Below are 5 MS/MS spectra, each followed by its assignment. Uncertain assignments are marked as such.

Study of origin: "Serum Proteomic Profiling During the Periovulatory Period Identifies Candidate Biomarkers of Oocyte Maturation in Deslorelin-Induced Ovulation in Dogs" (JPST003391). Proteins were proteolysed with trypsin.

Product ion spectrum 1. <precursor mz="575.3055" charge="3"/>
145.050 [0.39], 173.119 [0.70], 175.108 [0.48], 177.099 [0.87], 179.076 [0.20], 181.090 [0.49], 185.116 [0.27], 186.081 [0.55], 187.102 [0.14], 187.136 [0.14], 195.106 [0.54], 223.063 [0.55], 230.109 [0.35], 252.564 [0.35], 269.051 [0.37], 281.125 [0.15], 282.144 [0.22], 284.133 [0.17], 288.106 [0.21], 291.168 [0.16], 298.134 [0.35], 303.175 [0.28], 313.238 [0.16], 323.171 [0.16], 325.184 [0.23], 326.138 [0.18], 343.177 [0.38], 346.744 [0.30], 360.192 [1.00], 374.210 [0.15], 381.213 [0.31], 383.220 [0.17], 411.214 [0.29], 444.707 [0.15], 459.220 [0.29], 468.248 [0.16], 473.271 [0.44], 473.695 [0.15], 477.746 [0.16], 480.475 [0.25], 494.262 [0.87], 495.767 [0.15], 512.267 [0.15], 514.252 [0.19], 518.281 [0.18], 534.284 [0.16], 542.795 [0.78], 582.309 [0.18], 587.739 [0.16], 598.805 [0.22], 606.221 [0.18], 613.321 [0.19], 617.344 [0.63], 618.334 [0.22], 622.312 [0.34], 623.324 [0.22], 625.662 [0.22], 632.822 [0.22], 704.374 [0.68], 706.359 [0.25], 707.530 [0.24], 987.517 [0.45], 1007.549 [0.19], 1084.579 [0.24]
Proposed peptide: (pyro)-QSVLTQPPSVSGSLGQR
Est. probability: 0.90
Molecular formula: C73H122N22O26
Calculated monoisotopic mass: 1722.8901 Da
Mass error: +2.7 ppm
Explained intensity: 38%
Fragment assignments:
145.050 [0.39] <?>, 173.119 [0.70] <?>, 175.108 [0.48] <?>, 177.099 [0.87] <?>, 179.076 [0.20] <?>, 181.090 [0.49] <?>, 185.116 [0.27] <?>, 186.081 [0.55] <?>, 187.102 [0.14] <?>, 187.136 [0.14] <?>, 195.106 [0.54] <?>, 223.063 [0.55] <?>, 230.109 [0.35] <?>, 252.564 [0.35] <?>, 269.051 [0.37] <?>, 281.125 [0.15] <?>, 282.144 [0.22] <int. PPS>, 284.133 [0.17] <?>, 288.106 [0.21] <?>, 291.168 [0.16] <?>, 298.134 [0.35] <b3>, 303.175 [0.28] <y2>, 313.238 [0.16] <?>, 323.171 [0.16] <int. QPP>, 325.184 [0.23] <?>, 326.138 [0.18] <?>, 343.177 [0.38] <y3-NH3>, 346.744 [0.30] <?>, 360.192 [1.00] <y3>, 374.210 [0.15] <?>, 381.213 [0.31] <int. PPSV>, 383.220 [0.17] <?>, 411.214 [0.29] <b4>, 444.707 [0.15] <?>, 459.220 [0.29] <?>, 468.248 [0.16] <?>, 473.271 [0.44] <y4>, 473.695 [0.15] <?>, 477.746 [0.16] <?>, 480.475 [0.25] <?>, 494.262 [0.87] <y10 2+>, 495.767 [0.15] <?>, 512.267 [0.15] <b5>, 514.252 [0.19] <?>, 518.281 [0.18] <?>, 534.284 [0.16] <y11-NH3 2+>, 542.795 [0.78] <y11 2+>, 582.309 [0.18] <?>, 587.739 [0.16] <?>, 598.805 [0.22] <?>, 606.221 [0.18] <?>, 613.321 [0.19] <?>, 617.344 [0.63] <y6>, 618.334 [0.22] <?>, 622.312 [0.34] <b6-H2O>, 623.324 [0.22] <?>, 625.662 [0.22] <?>, 632.822 [0.22] <?>, 704.374 [0.68] <y7>, 706.359 [0.25] <?>, 707.530 [0.24] <?>, 987.517 [0.45] <y10>, 1007.549 [0.19] <?>, 1084.579 [0.24] <y11>

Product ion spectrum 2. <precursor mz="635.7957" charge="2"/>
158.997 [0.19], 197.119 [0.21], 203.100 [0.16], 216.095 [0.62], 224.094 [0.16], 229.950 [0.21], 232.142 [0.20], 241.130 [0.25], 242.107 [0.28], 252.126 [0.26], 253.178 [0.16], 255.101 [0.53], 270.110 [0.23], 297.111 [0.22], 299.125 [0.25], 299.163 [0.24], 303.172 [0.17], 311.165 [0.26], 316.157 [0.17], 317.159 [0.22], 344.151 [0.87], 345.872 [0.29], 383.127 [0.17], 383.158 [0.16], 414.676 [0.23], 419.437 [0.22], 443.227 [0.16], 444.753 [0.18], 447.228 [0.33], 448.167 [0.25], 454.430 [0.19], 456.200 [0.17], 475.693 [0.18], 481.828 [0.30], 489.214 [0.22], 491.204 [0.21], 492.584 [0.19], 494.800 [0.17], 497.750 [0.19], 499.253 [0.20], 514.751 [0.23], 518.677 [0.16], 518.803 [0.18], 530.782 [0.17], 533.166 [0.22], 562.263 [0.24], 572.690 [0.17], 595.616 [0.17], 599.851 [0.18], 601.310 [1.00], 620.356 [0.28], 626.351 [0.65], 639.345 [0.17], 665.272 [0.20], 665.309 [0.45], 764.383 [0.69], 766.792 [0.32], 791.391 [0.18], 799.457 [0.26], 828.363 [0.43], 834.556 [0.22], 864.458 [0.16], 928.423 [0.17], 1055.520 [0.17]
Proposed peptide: GSAGAVYPM(ox)VM(ox)R
Est. probability: 0.80
Fragment assignments:
158.997 [0.19] <?>, 197.119 [0.21] <?>, 203.100 [0.16] <?>, 216.095 [0.62] <b3>, 224.094 [0.16] <?>, 229.950 [0.21] <?>, 232.142 [0.20] <?>, 241.130 [0.25] <?>, 242.107 [0.28] <?>, 252.126 [0.26] <?>, 253.178 [0.16] <?>, 255.101 [0.53] <?>, 270.110 [0.23] <?>, 297.111 [0.22] <?>, 299.125 [0.25] <?>, 299.163 [0.24] <?>, 303.172 [0.17] <?>, 311.165 [0.26] <?>, 316.157 [0.17] <a5>, 317.159 [0.22] <?>, 344.151 [0.87] <b5>, 345.872 [0.29] <?>, 383.127 [0.17] <?>, 383.158 [0.16] <?>, 414.676 [0.23] <?>, 419.437 [0.22] <?>, 443.227 [0.16] <b6>, 444.753 [0.18] <?>, 447.228 [0.33] <?>, 448.167 [0.25] <?>, 454.430 [0.19] <?>, 456.200 [0.17] <?>, 475.693 [0.18] <?>, 481.828 [0.30] <?>, 489.214 [0.22] <?>, 491.204 [0.21] <?>, 492.584 [0.19] <?>, 494.800 [0.17] <?>, 497.750 [0.19] <?>, 499.253 [0.20] <?>, 514.751 [0.23] <?>, 518.677 [0.16] <?>, 518.803 [0.18] <?>, 530.782 [0.17] <?>, 533.166 [0.22] <?>, 562.263 [0.24] <?>, 572.690 [0.17] <?>, 595.616 [0.17] <?>, 599.851 [0.18] <?>, 601.310 [1.00] <y5-CH4SO>, 620.356 [0.28] <?>, 626.351 [0.65] <?>, 639.345 [0.17] <?>, 665.272 [0.20] <?>, 665.309 [0.45] <y5>, 764.383 [0.69] <?>, 766.792 [0.32] <?>, 791.391 [0.18] <?>, 799.457 [0.26] <?>, 828.363 [0.43] <y6>, 834.556 [0.22] <?>, 864.458 [0.16] <?>, 928.423 [0.17] <?>, 1055.520 [0.17] <y9>

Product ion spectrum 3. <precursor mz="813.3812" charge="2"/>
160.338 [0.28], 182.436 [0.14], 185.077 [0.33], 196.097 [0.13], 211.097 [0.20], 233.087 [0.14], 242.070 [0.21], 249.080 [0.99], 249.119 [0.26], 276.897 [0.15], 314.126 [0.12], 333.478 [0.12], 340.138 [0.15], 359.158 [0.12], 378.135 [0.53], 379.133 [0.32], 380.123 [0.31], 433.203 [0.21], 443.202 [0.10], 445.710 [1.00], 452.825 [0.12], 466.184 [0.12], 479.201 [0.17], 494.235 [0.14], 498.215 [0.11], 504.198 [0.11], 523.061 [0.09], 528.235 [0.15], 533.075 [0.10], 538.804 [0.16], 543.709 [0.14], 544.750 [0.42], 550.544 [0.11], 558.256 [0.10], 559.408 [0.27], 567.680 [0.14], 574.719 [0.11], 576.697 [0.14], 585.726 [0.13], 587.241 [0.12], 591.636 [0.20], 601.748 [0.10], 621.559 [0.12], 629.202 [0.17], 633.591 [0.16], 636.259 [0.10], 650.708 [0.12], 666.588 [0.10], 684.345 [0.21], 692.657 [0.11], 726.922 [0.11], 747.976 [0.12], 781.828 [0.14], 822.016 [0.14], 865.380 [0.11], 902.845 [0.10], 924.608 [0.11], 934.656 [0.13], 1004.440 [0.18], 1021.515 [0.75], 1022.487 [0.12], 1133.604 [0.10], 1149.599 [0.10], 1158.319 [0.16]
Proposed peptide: TM(ox)EVQPYNTIGNSR
Est. probability: 0.60
Fragment assignments:
160.338 [0.28] <?>, 182.436 [0.14] <?>, 185.077 [0.33] <?>, 196.097 [0.13] <?>, 211.097 [0.20] <?>, 233.087 [0.14] <?>, 242.070 [0.21] <?>, 249.080 [0.99] <?>, 249.119 [0.26] <?>, 276.897 [0.15] <?>, 314.126 [0.12] <?>, 333.478 [0.12] <?>, 340.138 [0.15] <?>, 359.158 [0.12] <?>, 378.135 [0.53] <b3>, 379.133 [0.32] <?>, 380.123 [0.31] <?>, 433.203 [0.21] <?>, 443.202 [0.10] <?>, 445.710 [1.00] <?>, 452.825 [0.12] <?>, 466.184 [0.12] <?>, 479.201 [0.17] <?>, 494.235 [0.14] <?>, 498.215 [0.11] <?>, 504.198 [0.11] <?>, 523.061 [0.09] <?>, 528.235 [0.15] <?>, 533.075 [0.10] <?>, 538.804 [0.16] <?>, 543.709 [0.14] <?>, 544.750 [0.42] <?>, 550.544 [0.11] <?>, 558.256 [0.10] <?>, 559.408 [0.27] <?>, 567.680 [0.14] <?>, 574.719 [0.11] <?>, 576.697 [0.14] <?>, 585.726 [0.13] <?>, 587.241 [0.12] <b5-H2O>, 591.636 [0.20] <?>, 601.748 [0.10] <?>, 621.559 [0.12] <?>, 629.202 [0.17] <?>, 633.591 [0.16] <?>, 636.259 [0.10] <?>, 650.708 [0.12] <?>, 666.588 [0.10] <?>, 684.345 [0.21] <?>, 692.657 [0.11] <?>, 726.922 [0.11] <?>, 747.976 [0.12] <?>, 781.828 [0.14] <?>, 822.016 [0.14] <?>, 865.380 [0.11] <b7>, 902.845 [0.10] <?>, 924.608 [0.11] <?>, 934.656 [0.13] <?>, 1004.440 [0.18] <?>, 1021.515 [0.75] <y9>, 1022.487 [0.12] <?>, 1133.604 [0.10] <?>, 1149.599 [0.10] <?>, 1158.319 [0.16] <?>

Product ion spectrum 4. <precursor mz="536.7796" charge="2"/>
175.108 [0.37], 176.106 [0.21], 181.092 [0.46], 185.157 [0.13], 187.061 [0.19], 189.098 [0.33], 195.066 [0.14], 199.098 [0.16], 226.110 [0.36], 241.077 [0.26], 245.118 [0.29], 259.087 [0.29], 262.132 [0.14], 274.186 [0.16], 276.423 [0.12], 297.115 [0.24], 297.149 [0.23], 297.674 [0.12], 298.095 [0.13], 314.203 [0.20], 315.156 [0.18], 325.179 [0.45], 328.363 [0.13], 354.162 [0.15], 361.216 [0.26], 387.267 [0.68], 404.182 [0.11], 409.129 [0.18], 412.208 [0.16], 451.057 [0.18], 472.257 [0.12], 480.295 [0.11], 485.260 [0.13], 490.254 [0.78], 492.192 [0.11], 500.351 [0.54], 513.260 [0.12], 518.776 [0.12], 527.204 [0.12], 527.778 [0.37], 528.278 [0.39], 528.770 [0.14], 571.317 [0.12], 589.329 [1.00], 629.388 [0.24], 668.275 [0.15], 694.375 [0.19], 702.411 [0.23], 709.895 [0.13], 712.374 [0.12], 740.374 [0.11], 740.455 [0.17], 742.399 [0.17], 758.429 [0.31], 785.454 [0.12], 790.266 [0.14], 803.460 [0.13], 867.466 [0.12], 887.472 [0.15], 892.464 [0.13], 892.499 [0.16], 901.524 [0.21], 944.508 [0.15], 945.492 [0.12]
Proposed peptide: QGEEELLVR
Est. probability: 0.99
Molecular formula: C45H77N13O17
Calculated monoisotopic mass: 1071.5560 Da
Mass error: -10.6 ppm
Explained intensity: 24%
Fragment assignments:
175.108 [0.37] <?>, 176.106 [0.21] <?>, 181.092 [0.46] <?>, 185.157 [0.13] <?>, 187.061 [0.19] <?>, 189.098 [0.33] <?>, 195.066 [0.14] <?>, 199.098 [0.16] <?>, 226.110 [0.36] <?>, 241.077 [0.26] <?>, 245.118 [0.29] <?>, 259.087 [0.29] <?>, 262.132 [0.14] <?>, 274.186 [0.16] <y2>, 276.423 [0.12] <?>, 297.115 [0.24] <b3-H2O>, 297.149 [0.23] <?>, 297.674 [0.12] <?>, 298.095 [0.13] <b3-NH3>, 314.203 [0.20] <?>, 315.156 [0.18] <?>, 325.179 [0.45] <?>, 328.363 [0.13] <?>, 354.162 [0.15] <?>, 361.216 [0.26] <?>, 387.267 [0.68] <y3>, 404.182 [0.11] <?>, 409.129 [0.18] <?>, 412.208 [0.16] <?>, 451.057 [0.18] <?>, 472.257 [0.12] <?>, 480.295 [0.11] <?>, 485.260 [0.13] <?>, 490.254 [0.78] <?>, 492.192 [0.11] <?>, 500.351 [0.54] <y4>, 513.260 [0.12] <?>, 518.776 [0.12] <?>, 527.204 [0.12] <?>, 527.778 [0.37] <precursor-H2O 2+>, 528.278 [0.39] <precursor-NH3 2+>, 528.770 [0.14] <?>, 571.317 [0.12] <?>, 589.329 [1.00] <?>, 629.388 [0.24] <y5>, 668.275 [0.15] <b6-H2O>, 694.375 [0.19] <?>, 702.411 [0.23] <?>, 709.895 [0.13] <?>, 712.374 [0.12] <?>, 740.374 [0.11] <?>, 740.455 [0.17] <?>, 742.399 [0.17] <?>, 758.429 [0.31] <y6>, 785.454 [0.12] <?>, 790.266 [0.14] <?>, 803.460 [0.13] <?>, 867.466 [0.12] <?>, 887.472 [0.15] <y7>, 892.464 [0.13] <?>, 892.499 [0.16] <?>, 901.524 [0.21] <?>, 944.508 [0.15] <y8>, 945.492 [0.12] <?>

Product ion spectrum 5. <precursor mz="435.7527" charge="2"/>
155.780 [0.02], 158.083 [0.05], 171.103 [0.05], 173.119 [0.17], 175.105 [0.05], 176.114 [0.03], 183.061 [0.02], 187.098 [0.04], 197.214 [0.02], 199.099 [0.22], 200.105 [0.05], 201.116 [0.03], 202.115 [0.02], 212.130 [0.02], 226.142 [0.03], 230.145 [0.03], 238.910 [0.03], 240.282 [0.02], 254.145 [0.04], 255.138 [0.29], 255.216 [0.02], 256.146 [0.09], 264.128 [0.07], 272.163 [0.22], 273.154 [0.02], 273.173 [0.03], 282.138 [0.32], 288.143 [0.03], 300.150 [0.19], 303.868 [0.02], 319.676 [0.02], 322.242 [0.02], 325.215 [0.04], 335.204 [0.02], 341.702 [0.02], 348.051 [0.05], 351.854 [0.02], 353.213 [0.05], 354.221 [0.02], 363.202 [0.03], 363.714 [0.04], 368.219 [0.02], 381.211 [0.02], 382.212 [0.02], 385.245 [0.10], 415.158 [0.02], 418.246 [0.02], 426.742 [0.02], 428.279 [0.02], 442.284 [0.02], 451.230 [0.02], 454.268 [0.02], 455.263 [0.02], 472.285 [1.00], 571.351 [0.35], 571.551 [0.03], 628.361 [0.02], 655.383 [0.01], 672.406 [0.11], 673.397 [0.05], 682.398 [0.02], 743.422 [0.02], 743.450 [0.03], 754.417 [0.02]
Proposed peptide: none found